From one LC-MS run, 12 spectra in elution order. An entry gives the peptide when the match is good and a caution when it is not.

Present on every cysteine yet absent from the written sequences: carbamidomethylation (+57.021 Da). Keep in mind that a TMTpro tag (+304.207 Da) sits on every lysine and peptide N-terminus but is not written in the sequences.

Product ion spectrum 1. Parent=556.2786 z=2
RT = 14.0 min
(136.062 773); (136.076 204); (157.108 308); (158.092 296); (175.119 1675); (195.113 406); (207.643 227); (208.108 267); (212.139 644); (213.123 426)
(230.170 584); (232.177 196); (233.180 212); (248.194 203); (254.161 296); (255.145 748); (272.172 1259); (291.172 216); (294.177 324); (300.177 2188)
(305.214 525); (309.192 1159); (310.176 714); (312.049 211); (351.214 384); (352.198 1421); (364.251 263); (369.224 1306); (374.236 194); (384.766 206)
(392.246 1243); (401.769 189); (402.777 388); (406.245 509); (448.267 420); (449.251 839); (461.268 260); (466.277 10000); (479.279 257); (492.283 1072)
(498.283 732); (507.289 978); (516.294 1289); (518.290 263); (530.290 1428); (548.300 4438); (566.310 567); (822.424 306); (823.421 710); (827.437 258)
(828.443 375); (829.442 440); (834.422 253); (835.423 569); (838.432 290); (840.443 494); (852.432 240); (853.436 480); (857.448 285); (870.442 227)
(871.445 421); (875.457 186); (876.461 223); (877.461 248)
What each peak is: 175.12 -> y1 +R; 272.17 -> y2 +P; 369.22 -> y3 +P; 466.28 -> y4 +P; 392.25 -> b1 +S; 479.28 -> b2 +S; 157.11 -> y1-H2O; 158.09 -> y1-NH3; 254.16 -> y2-H2O; 255.15 -> y2-NH3; 351.21 -> y3-H2O; 352.20 -> y3-NH3; 448.27 -> y4-H2O; 449.25 -> y4-NH3; 461.27 -> b2-H2O; 548.30 -> b3-H3PO4; 364.25 -> a1; 507.29 -> p-H3PO4^2; 195.11 -> int PP; 305.21 -> intact tag
Peptide: SSS(+79.97)PPPR - high

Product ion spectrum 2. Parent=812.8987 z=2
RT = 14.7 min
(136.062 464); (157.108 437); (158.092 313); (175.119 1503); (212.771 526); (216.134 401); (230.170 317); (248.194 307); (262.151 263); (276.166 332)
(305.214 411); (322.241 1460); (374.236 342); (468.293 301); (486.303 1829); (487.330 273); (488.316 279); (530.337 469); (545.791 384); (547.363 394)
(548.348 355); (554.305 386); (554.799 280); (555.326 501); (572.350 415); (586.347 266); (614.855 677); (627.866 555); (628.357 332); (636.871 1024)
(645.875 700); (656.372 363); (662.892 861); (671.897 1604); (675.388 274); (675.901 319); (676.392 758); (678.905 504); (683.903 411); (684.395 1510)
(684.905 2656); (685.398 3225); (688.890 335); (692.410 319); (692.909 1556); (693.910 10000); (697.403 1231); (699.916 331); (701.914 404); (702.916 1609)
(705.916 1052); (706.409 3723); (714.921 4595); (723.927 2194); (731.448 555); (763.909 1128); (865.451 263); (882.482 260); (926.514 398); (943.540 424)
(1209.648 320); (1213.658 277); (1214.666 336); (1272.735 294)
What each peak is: nothing assigned
Peptide: unidentified

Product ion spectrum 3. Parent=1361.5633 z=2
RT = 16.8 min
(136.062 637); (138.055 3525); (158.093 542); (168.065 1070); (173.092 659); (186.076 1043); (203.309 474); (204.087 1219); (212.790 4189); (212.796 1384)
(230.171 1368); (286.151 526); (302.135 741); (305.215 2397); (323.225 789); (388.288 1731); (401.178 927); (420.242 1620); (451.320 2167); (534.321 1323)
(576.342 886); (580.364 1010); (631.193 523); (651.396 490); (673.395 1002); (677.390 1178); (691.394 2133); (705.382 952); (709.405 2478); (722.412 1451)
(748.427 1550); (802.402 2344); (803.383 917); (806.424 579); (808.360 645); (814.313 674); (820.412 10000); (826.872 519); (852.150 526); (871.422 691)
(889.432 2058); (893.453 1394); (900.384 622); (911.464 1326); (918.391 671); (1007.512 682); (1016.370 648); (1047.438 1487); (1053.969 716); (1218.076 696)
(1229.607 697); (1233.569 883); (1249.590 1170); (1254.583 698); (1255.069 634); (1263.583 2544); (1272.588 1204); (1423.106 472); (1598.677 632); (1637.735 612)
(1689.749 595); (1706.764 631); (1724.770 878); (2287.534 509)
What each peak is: 451.32 -> y1 +K; 580.36 -> y2 +E; 709.41 -> y3 +E; 911.46 -> y5 +SD; 420.24 -> b1 +D; 576.34 -> b2 +R; 705.38 -> b3 +E; 820.41 -> b4 +D; 691.39 -> y3-H2O; 806.42 -> y4-H2O; 893.45 -> y5-H2O; 1637.74 -> y11-H3PO4; 802.40 -> b4-H2O; 803.38 -> b4-NH3; 889.43 -> b5-H3PO4; 677.39 -> a3; 401.18 -> int RED; 305.22 -> intact tag
Peptide: DREDS(+79.97)PERCS(+79.97)DSDEEK - high; alternatively DREDS(+79.97)PERCSDS(+79.97)DEEK - very low

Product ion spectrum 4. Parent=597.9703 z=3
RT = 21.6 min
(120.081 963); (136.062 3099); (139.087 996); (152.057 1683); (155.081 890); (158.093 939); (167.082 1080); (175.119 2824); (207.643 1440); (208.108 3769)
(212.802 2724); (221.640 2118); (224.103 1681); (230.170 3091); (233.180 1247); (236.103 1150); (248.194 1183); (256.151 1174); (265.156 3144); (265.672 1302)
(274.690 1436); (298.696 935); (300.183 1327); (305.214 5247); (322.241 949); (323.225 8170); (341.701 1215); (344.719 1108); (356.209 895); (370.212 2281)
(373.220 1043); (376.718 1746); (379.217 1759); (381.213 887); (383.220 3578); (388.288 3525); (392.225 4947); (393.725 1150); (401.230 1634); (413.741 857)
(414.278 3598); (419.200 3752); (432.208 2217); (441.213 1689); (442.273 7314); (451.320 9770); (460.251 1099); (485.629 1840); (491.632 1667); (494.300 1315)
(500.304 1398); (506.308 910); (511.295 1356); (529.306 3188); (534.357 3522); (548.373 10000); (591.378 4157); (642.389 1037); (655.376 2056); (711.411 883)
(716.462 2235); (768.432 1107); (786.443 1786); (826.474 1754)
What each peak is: 451.32 -> y1 +K; 655.38 -> y3 +GM(+15.99); 376.72 -> y4^2 +P; 442.27 -> b1 +H; 221.64 -> b1^2; 529.31 -> b2 +S; 265.16 -> b2^2; 642.39 -> b3 +L; 786.44 -> b5 +SG; 393.73 -> b5^2; 534.36 -> y2-CH4SO; 591.38 -> y3-CH4SO; 344.72 -> y4-CH4SO^2; 511.30 -> b2-H2O; 256.15 -> b2-H2O^2; 711.41 -> b4-H2O; 356.21 -> b4-H2O^2; 768.43 -> b5-H2O; 414.28 -> a1; 305.21 -> intact tag
Peptide: HSLSGSS(+79.97)PGM(+15.99)K - moderate; alternatively HSLSGS(+79.97)SPGM(+15.99)K - very low

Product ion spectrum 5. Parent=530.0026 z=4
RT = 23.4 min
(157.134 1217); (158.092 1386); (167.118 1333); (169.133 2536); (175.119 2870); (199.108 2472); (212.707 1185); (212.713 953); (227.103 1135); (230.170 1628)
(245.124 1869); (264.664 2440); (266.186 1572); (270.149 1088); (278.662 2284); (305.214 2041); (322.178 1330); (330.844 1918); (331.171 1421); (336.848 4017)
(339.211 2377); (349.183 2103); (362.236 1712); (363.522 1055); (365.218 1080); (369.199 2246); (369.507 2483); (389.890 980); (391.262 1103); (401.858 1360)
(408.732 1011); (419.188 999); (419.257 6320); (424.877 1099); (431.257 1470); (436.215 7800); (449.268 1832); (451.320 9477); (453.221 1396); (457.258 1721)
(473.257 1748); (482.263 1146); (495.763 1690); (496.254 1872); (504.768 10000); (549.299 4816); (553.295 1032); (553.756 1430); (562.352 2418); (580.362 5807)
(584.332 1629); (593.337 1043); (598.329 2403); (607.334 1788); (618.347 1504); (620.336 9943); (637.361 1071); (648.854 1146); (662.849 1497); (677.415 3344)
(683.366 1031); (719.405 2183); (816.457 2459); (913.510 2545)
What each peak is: 175.12 -> y1 +R; 349.18 -> y3 +SS; 436.22 -> y4 +S; 549.30 -> y5 +L; 620.34 -> y6 +A; 719.41 -> y7 +V; 816.46 -> y8 +P; 408.73 -> y8^2; 913.51 -> y9 +P; 457.26 -> y9^2; 419.26 -> b1 +N; 278.66 -> b2^2 +H; 158.09 -> y1-NH3; 245.12 -> y2-NH3; 331.17 -> y3-H2O; 419.19 -> y4-NH3; 648.85 -> y13-H3PO4^2; 270.15 -> b2-NH3^2; 553.76 -> b7-H3PO4^2; 391.26 -> a1; 365.22 -> int PPVA; 305.21 -> intact tag
Peptide: NHS(+79.97)GSRT(+79.97)PPVALSSSR - low; alternatively NHS(+79.97)GS(+79.97)RTPPVALSSSR - very low; alternatively NHSGS(+79.97)RT(+79.97)PPVALSSSR - very low

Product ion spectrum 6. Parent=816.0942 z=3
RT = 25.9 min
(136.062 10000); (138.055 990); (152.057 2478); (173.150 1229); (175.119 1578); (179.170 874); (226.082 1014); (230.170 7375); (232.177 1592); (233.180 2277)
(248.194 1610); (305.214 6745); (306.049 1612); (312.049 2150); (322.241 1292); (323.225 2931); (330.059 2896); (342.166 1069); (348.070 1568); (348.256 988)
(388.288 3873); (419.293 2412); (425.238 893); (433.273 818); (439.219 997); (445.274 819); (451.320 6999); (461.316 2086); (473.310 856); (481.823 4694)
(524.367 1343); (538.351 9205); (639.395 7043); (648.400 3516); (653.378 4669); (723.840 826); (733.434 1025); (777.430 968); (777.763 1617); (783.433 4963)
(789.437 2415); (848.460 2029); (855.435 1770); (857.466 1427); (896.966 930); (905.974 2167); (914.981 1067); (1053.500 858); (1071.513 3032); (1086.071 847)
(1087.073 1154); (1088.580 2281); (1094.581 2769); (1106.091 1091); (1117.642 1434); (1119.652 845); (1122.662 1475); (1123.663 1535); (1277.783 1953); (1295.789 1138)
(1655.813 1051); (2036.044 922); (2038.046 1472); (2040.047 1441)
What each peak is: 451.32 -> y1 +K; 538.35 -> y2 +S; 653.38 -> y3 +D; 855.44 -> y5 +SD; 1071.51 -> y7 +SE; 461.32 -> b1 +R; 1053.50 -> y7-H2O; 481.82 -> b3-H3PO4^2; 1277.78 -> b6-H3PO4; 639.40 -> b6-H3PO4^2; 848.46 -> b10-H3PO4^2; 905.97 -> b11-H3PO4^2; 783.43 -> p-H3PO4^3; 305.21 -> intact tag
Peptide: RKS(+79.97)LSDSESDDSK - high; alternatively RKSLSDS(+79.97)ESDDSK - very low

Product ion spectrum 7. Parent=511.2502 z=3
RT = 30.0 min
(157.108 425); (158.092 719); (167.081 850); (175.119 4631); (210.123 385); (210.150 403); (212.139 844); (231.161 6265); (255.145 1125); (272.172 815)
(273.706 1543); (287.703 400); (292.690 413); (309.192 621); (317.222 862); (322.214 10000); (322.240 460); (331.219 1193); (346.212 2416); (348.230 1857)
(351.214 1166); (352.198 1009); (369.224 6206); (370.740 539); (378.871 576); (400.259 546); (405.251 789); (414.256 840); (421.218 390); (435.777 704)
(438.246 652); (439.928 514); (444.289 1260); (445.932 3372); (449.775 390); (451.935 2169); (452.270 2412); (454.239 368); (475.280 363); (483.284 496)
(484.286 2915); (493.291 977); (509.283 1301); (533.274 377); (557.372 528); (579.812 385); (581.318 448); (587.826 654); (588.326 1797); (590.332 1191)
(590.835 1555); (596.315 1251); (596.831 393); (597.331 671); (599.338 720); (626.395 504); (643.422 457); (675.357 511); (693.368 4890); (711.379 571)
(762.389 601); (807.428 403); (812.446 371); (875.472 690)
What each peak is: 175.12 -> y1 +R; 272.17 -> y2 +P; 369.22 -> y3 +P; 231.16 -> b1^2 +R; 287.70 -> b2^2 +L; 157.11 -> y1-H2O; 158.09 -> y1-NH3; 255.15 -> y2-NH3; 351.21 -> y3-H2O; 352.20 -> y3-NH3; 438.25 -> y4-H3PO4; 509.28 -> y5-H3PO4; 596.32 -> y6-H3PO4; 693.37 -> y7-H3PO4; 557.37 -> b2-NH3; 643.42 -> b3-H3PO4; 322.21 -> b3-H3PO4^2; 370.74 -> b4-H3PO4^2; 414.26 -> b5-H3PO4^2; 454.24 -> b5-H2O^2; 449.78 -> b6-H3PO4^2; 533.27 -> b7-H3PO4^2
Peptide: RLS(+79.97)PSAS(+79.97)PPR - very high

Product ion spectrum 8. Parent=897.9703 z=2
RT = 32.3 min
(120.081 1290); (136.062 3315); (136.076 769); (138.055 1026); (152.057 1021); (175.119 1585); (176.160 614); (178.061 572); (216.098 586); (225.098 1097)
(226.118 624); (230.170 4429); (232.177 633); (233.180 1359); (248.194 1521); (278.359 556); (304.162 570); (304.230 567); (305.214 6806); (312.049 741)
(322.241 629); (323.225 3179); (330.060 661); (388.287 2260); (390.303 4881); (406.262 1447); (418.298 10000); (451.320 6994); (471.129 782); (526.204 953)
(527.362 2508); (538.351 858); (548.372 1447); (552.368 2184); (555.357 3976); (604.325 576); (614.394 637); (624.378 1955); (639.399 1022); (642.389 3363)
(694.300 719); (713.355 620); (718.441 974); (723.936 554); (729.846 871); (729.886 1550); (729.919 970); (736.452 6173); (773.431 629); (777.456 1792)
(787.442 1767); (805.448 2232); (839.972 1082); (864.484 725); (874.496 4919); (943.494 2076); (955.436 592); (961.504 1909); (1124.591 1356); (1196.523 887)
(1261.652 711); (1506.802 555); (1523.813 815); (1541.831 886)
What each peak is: 451.32 -> y1 +K; 552.37 -> y2 +T; 639.40 -> y3 +S; 736.45 -> y4 +P; 418.30 -> b1 +L; 555.36 -> b2 +H; 642.39 -> b3 +S; 805.45 -> b4 +Y; 718.44 -> y4-H2O; 624.38 -> b3-H2O; 787.44 -> b4-H2O; 961.50 -> b6-H3PO4; 390.30 -> a1; 527.36 -> a2; 614.39 -> a3; 777.46 -> a4; 225.10 -> int HS; 136.08 -> immonium Y; 305.21 -> intact tag
Peptide: LHSYSS(+79.97)PSTK - high; alternatively LHSYS(+79.97)SPSTK - very low

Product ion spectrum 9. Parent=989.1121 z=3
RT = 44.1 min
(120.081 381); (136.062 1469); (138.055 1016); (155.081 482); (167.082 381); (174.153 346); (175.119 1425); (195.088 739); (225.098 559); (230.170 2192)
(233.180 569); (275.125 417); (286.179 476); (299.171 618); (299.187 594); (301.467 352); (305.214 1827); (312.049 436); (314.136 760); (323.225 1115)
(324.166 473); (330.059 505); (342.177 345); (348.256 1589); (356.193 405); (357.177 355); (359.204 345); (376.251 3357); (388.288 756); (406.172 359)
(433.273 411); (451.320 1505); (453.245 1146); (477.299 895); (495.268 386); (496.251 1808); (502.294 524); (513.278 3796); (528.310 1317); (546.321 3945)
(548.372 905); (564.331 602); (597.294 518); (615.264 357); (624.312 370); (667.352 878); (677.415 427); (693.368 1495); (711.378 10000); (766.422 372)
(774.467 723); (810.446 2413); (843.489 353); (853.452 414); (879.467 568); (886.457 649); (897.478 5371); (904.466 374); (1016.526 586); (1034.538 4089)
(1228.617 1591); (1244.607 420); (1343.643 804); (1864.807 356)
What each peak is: 175.12 -> y1 +R; 359.20 -> y3 +PS; 513.28 -> y5 +PG; 711.38 -> y7 +PT; 356.19 -> y7^2; 810.45 -> y8 +V; 897.48 -> y9 +S; 1034.54 -> y10 +H; 1228.62 -> y12 +GH; 1343.64 -> y13 +D; 1864.81 -> y18; 376.25 -> b1 +A; 477.30 -> b2 +T; 564.33 -> b3 +S; 342.18 -> y3-NH3; 495.27 -> y5-H2O; 496.25 -> y5-NH3; 597.29 -> y6-NH3; 693.37 -> y7-H2O; 879.47 -> y9-H2O; 1016.53 -> y10-H2O; 546.32 -> b3-H2O; 904.47 -> b7-H3PO4; 348.26 -> a1; 155.08 -> int PG; 195.09 -> int GH; 225.10 -> int HS; 275.13 -> int HH; 324.17 -> int HSV; 120.08 -> immonium F; 305.21 -> intact tag
Peptide: ATSPSS(+79.97)SVSGDFDDGHHSVPTPGPSR - very low; alternatively ATSPS(+79.97)SSVSGDFDDGHHSVPTPGPSR - very low; alternatively ATSPSSS(+79.97)VSGDFDDGHHSVPTPGPSR - very low; alternatively ATS(+79.97)PSSSVSGDFDDGHHSVPTPGPSR - very low

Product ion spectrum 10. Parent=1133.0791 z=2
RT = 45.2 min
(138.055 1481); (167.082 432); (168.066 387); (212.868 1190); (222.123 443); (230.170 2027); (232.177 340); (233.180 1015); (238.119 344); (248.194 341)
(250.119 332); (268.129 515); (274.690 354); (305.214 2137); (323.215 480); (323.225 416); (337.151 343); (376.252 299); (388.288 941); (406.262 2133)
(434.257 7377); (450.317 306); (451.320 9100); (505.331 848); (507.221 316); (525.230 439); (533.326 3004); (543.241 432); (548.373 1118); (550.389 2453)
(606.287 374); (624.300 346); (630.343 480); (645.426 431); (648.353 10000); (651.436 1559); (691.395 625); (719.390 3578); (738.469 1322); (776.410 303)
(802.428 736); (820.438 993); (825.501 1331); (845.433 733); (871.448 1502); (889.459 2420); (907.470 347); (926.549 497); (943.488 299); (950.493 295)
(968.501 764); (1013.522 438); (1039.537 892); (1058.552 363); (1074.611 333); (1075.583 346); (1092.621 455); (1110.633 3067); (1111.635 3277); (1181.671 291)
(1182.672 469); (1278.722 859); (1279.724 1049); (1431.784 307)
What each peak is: nothing assigned
Peptide: no peptide assigned

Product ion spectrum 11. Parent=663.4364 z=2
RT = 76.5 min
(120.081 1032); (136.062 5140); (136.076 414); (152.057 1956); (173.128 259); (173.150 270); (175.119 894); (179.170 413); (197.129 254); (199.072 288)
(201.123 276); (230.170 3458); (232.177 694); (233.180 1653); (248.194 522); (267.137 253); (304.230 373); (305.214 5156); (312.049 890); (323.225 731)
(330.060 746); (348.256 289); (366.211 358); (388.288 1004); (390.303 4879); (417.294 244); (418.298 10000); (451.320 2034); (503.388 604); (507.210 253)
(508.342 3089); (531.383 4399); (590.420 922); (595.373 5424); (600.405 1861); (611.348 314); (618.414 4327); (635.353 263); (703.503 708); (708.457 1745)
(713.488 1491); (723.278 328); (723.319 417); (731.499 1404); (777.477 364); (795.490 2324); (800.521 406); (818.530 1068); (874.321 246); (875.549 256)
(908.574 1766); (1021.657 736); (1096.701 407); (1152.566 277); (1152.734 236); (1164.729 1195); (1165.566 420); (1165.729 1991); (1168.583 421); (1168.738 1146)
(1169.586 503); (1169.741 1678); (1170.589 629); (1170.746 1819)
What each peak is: 451.32 -> y1 +K; 508.34 -> y2 +G; 595.37 -> y3 +S; 708.46 -> y4 +L; 795.49 -> y5 +S; 908.57 -> y6 +L; 418.30 -> b1 +L; 531.38 -> b2 +L; 618.41 -> b3 +S; 731.50 -> b4 +L; 818.53 -> b5 +S; 875.55 -> b6 +G; 777.48 -> y5-H2O; 600.41 -> b3-H2O; 713.49 -> b4-H2O; 800.52 -> b5-H2O; 390.30 -> a1; 503.39 -> a2; 590.42 -> a3; 703.50 -> a4; 173.13 -> int LS-CO; 201.12 -> int LS; 305.21 -> intact tag
Peptide: LLSLSGK - low

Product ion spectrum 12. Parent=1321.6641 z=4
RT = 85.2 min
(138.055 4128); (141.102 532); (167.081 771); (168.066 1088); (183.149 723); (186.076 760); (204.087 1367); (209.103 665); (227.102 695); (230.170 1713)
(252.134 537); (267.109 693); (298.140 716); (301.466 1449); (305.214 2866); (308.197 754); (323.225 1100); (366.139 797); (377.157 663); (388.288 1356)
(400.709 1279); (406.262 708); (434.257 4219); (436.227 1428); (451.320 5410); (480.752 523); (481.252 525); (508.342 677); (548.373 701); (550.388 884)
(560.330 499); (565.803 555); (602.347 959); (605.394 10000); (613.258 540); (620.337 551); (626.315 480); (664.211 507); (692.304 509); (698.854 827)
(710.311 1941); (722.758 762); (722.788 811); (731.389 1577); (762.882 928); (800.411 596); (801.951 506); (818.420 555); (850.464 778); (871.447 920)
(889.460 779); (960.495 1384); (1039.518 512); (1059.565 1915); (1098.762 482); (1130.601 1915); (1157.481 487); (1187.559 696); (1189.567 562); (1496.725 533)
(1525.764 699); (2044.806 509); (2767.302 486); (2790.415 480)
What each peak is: nothing assigned
Peptide: no reliable match

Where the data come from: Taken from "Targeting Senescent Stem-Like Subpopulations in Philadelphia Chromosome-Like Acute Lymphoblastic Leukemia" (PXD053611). Biological source: Mus musculus. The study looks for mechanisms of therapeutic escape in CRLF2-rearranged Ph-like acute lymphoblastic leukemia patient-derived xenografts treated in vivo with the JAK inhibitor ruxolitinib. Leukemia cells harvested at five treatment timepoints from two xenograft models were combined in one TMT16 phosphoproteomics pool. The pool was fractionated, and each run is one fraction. Cells were lysed, digested, desalted and labelled with TMT16, then pooled. The pool was separated by high-pH HPLC into 40 fractions concatenated to 20. Phosphopeptides were enriched with TiO2 and analysed on a Q Exactive HF. Sample conditions: run type: fraction series; material: leukemia cells from xenograft; health: CRLF2-rearranged Ph-like B-cell acute lymphoblastic leukemia; treatment: ruxolitinib in vivo; extract: TiO2 phosphopeptide enrichment; mixed channels: ruxolitinib 0, 3, 7, 28, 56 days in two xenograft models; fraction: 2. The enzyme used for digestion was trypsin. Instrument = Q Exactive HF; fragmentation = HCD.